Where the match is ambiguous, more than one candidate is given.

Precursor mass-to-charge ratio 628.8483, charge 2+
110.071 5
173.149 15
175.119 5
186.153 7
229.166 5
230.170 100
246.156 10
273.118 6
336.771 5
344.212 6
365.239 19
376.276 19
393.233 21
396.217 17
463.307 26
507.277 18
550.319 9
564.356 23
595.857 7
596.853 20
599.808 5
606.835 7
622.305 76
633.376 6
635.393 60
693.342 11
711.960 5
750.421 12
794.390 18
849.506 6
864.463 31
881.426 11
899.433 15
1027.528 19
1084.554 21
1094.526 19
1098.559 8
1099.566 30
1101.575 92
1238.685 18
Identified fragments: {"230.17": "whole tag", "365.24": "a1", "376.28": "y1", "393.23": "b1", "463.31": "y2", "507.28": "b2", "564.36": "y3", "622.31": "b3", "635.39": "y4", "693.34": "b4", "750.42": "y5", "794.39": "b5", "864.46": "y6", "881.43": "b6"}
Peptide: (tmt)-YNDATSK(tmt) (99%)
PTMs: a TMT 6/10/11-plex tag on the N-terminus and a TMT 6/10/11-plex tag on K7
Elemental formula: C49[13C]8H91N11[15N]2O18
Mass error: +0.5 ppm
Order not shown by the fragments: none

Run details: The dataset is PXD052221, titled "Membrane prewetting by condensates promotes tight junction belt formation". Organism of origin: Canis lupus familiaris. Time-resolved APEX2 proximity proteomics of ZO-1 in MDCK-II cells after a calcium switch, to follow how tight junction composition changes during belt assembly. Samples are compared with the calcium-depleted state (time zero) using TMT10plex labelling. Protein cleavage by trypsin. Source instrument: Orbitrap Fusion Lumos.